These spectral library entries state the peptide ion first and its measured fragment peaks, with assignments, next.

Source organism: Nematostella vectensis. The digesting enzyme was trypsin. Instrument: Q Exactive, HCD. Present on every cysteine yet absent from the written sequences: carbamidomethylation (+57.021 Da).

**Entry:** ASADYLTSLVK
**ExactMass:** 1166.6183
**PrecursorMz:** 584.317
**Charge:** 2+
#m/z (Th)	Int. (%)	annotation
1096.582	3.78	y10
1009.556	28.22	y9
938.518	40.21	y8
920.504	4.10	y8-H2O
823.492	34.59	y7
805.473	3.92
793.331	6.83
765.398	11.40
746.364	4.14
660.429	45.17	y6
560.308	3.88
547.345	43.16	y5
534.243	5.97
446.298	17.92	y4
419.155	4.05
397.244	3.97
383.201	7.01
359.265	7.92	y3
350.135	10.81	int ADY
345.140	14.95	b4
327.130	4.85	b4-H2O
302.171	8.33	int LTS
284.161	8.53	int LTS-H2O
279.097	8.23	int DY
277.153	5.15	int YL
274.103	19.51	int SAD
263.102	4.80
251.102	15.66	int DY-CO
249.161	6.06	int YL-CO
248.070	5.42
246.181	18.09	y2
235.107	11.91
230.114	5.05	b3
229.118	4.17
223.108	21.70
212.103	41.55	b3-H2O
207.112	3.84
201.124	13.84	int SL
187.071	10.97	int AD
186.124	4.48
175.119	10.83
173.129	5.26	int SL-CO
167.082	19.41
159.090	4.24
159.077	100.00	b2
147.113	25.85	y1
143.118	3.82
141.066	27.15	b2-H2O
136.076	66.26	Y immonium
131.082	80.81	a2
130.086	13.84	y1-NH3
129.102	28.76	y1-H2O
120.081	17.43
113.071	18.18
110.072	16.05
105.066	9.23
104.054	9.31
101.071	3.97
87.056	5.28
86.097	63.13	L/I immonium
86.061	5.54
84.081	14.12	K-NH3 immonium
84.045	6.11
83.061	17.86
Estimated confidence: 0.99

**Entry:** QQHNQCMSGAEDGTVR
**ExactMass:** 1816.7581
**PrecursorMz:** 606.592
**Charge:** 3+
#m/z (Th)	Int. (%)	annotation
1612.791	7.10
1509.743	7.62
1183.591	14.32
1022.458	15.02	y10
891.417	92.23	y9
809.890	13.59
804.379	90.63	y8
798.032	7.05
796.318	8.76	b6
779.293	12.97	b6-NH3
748.121	13.20
747.361	33.06	y7
745.839	15.90
715.837	9.93
676.327	66.92	y6
660.838	7.64
636.281	8.15	b5
630.815	30.03
619.259	30.90	b5-NH3
590.186	8.19
560.761	12.25
551.759	8.09
551.330	7.48
547.283	53.70	y5
540.265	10.33
536.201	7.93	b9++
535.258	7.75
518.694	9.03
491.200	14.94	b4-NH3
432.256	100.00	y4
426.182	12.15
417.670	8.61
398.663	27.98	b6++
390.148	14.28	b6-NH3++
384.663	10.35
375.657	12.36
344.646	27.87
344.150	12.17
327.159	7.02
325.115	29.43
318.645	30.61	b5++
318.151	6.36
314.022	6.30
310.133	10.91	b5-NH3++
307.105	26.92
301.620	8.17
295.642	10.08
289.095	10.14	int QC
284.089	28.36
266.077	45.86
217.078	6.03
182.058	5.88
175.119	26.31	y1
173.128	30.79
168.066	26.38
164.047	12.62
140.047	95.35
133.043	14.71	C(cam) immonium
132.964	6.43
129.102	53.96
129.066	7.03	int GA
Estimated confidence: 0.99

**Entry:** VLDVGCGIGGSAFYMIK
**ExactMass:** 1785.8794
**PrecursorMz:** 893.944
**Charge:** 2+
#m/z (Th)	Int. (%)	annotation
1575.742	11.18	y15 isotope
1574.731	9.95	y15
1512.718	14.53
1459.722	8.76	y14
1413.652	38.11
1360.644	56.98	y13
1303.611	20.86	y12
1251.613	9.81
1250.586	31.47
1227.689	10.75
1163.567	12.26
1143.586	39.36	y11
1121.544	9.34
1086.567	14.72	y10
1050.473	25.90
973.480	85.21	y9
958.474	22.86
921.434	23.65
916.467	17.99	y8
885.422	24.39
883.395	13.10
859.444	7.95	y7
820.391	9.59
772.401	19.91	y6
705.363	9.80
701.352	11.94
614.849	9.45
614.346	8.17
602.258	8.07
592.282	9.97
572.283	8.44
571.212	9.10
554.299	16.41	y4
501.248	11.66
459.237	10.19
446.159	9.62
399.262	14.14
391.238	18.69	y3
385.209	8.27	int LDVG
375.203	31.67
358.176	17.18
357.190	10.64
328.187	100.00	b3
317.218	12.73
276.134	33.76
260.197	18.58	y2
258.124	13.89
248.139	24.27
245.129	7.92	int MI
233.166	15.54
231.113	14.87
218.060	9.14	int GC
215.103	12.67	int DV
213.160	46.24	b2
201.124	9.45
187.108	22.74	int DV-CO
185.165	40.55	a2
175.119	10.14
157.097	12.32	int VG
147.113	31.62	y1
136.076	40.04	Y immonium
133.043	9.74	C(cam) immonium
130.087	16.32	y1-NH3
129.102	26.95	y1-H2O
Estimated confidence: 0.99

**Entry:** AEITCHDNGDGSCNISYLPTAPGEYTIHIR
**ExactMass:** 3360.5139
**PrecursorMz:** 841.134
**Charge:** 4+
#m/z (Th)	Int. (%)	annotation
1531.546	5.58	b14
1417.511	3.45	b13
1400.510	2.70
1354.710	35.57	y12
1331.464	3.23
1257.685	3.48
1257.468	4.98	b12
1239.464	7.56	b12-H2O
1171.448	2.95
1170.429	6.24
1156.610	10.66	y10
1113.425	9.98	b10
1085.573	100.00	y9
1067.544	1.72
998.396	2.82	b9
988.523	13.37	y8
941.384	6.56	b8
939.870	1.68
931.498	3.53	y7
930.859	3.42
859.956	7.34	y15++ isotope
859.457	6.16	y15++
857.827	6.96	b16-NH3++
857.324	3.85
848.824	5.81
827.334	3.44	b7
822.823	12.30	b15++
814.312	3.95	b15-NH3++
813.820	3.12	b15-H2O++
809.315	1.72
802.458	11.30	y6
788.411	1.66
766.281	7.28	b14++
757.771	4.97	b14-NH3++
757.274	4.01	b14-H2O++
748.770	3.11
734.403	14.48	y13++
720.776	3.91
677.859	71.04	y12++
668.858	5.17	y12-H2O++
666.239	3.01
654.747	2.93
639.397	8.02	y5
634.322	5.31
633.322	4.88
629.243	2.79	b12++
620.734	2.47	b12-NH3++
615.312	4.20
578.809	18.91	y10++
543.291	42.70	y9++
538.348	3.77	y4
452.242	3.32	y12+++
425.263	10.46	y3
383.230	2.87	int LPTA
364.187	6.60	int ISY
346.176	3.32	int ISY-H2O
314.171	2.85	b3
288.204	3.81	y2
284.124	5.60	int PGE
275.081	9.55	int CN
270.145	14.10	int PTA
252.134	19.36	int PTA-H2O
251.103	14.11	int SY
249.160	3.29
Estimated confidence: 0.99

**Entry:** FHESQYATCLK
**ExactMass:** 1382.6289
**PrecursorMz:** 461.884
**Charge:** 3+
#m/z (Th)	Int. (%)	annotation
792.332	4.99	b6
787.448	4.62
786.512	5.37
783.472	15.32
755.376	7.68	y6
685.457	4.14
646.370	4.50
629.267	14.07	b5
611.258	5.35	b5-H2O
592.312	27.12	y5
581.812	6.90
581.314	5.26
574.301	9.38	y5-H2O
565.310	4.67
536.740	4.31
531.282	4.69
521.275	34.08	y4
518.236	11.40
501.212	10.19	b4
500.220	4.04
483.197	5.33	b4-H2O
465.245	6.80
453.283	17.90
431.261	4.30
420.228	13.18	y3
418.204	4.28
414.177	17.65	b3
397.168	5.33
379.154	5.17
374.158	7.14
365.152	7.60
333.122	4.20	int ATC
324.147	4.05
315.108	6.31
285.134	32.59	b2
269.107	7.34
268.108	6.10
267.109	4.18	int HE
262.085	9.34	int TC
260.197	14.05	y2
258.144	5.57
257.139	4.07	a2
247.108	4.27
246.155	4.60
239.114	7.05	int HE-CO
203.084	5.33
175.119	12.41
175.090	24.62
171.149	7.37
166.061	6.70
147.113	24.55	y1
138.066	4.13
136.076	100.00	Y immonium
133.043	6.73	C(cam) immonium
130.086	14.50	y1-NH3
129.102	38.50	y1-H2O
129.066	4.88
127.087	47.22
120.081	21.96	F immonium
119.049	5.45
110.072	70.75	H immonium
104.053	6.87
102.055	6.72	E immonium
101.071	13.06	Q immonium
Estimated confidence: 0.99